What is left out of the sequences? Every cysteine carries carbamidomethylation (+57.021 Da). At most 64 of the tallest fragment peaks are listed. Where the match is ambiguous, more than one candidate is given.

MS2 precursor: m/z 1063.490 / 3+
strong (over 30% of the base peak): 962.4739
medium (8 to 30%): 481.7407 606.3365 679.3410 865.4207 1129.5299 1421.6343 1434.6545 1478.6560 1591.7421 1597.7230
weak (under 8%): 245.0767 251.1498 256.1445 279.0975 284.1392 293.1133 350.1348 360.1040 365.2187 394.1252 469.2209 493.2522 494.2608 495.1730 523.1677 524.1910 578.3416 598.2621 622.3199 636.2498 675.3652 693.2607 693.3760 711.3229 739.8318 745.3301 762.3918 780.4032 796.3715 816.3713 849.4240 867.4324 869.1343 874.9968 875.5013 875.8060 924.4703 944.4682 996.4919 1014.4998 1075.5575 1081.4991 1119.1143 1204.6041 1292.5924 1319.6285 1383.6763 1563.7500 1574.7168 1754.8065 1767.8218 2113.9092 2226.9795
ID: HLQNISSSFDYEGLYDDEIPWGGAEFAK
P(correct): 0.99
Next best: none close
Modifications: none | Monoisotopic mass: 3187.4411 Da | Share of listed intensity explained: 89% | Cleavages seen: 21 of 27 | Species: Photorhabdus laumondii | Neutral mass: 3187.448 Da
Peak assignments: 962.4739 y9, 481.7407 y9 2+, 679.3410 y7, 1129.5299 b10, 606.3365 b5, 1591.7421 b14, 1478.6560 b13, 1421.6343 b12, 1434.6545 y13, 1597.7230 y14, 865.4207 y8, 1292.5924 b11, 1075.5575 y10, 2226.9795 b19, 523.1677 int. YDDE, 739.8318 b13 2+, 2113.9092 b18, 394.1252 int. YDD, 598.2621 int. PWGGAE, 1319.6285 y12, 1014.4998 b9, 867.4324 b8, 365.2187 y3, 622.3199 y6, 284.1392 int. PW, 350.1348 int. SFD, 494.2608 y4, 1204.6041 y11, 780.4032 b7, 256.1445 int. PW-CO, 279.0975 int. DY, 360.1040 int. DDE, 493.2522 b4, 996.4919 b9-H2O, 245.0767 int. DE, 944.4682 y9-H2O, 251.1498 b2, 578.3416 a5, 1563.7500 a14, 849.4240 b8-H2O, 1754.8065 b15, 293.1133 int. YE, 469.2209 int. PWGGA, 1767.8218 y16, 762.3918 b7-H2O, 1574.7168 b14-NH3, 796.3715 b14 2+, 711.3229 b12 2+

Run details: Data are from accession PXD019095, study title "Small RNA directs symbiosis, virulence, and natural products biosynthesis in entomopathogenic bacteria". Biological source: Photorhabdus laumondii. The protease used was trypsin. Acquisition was done on Q Exactive.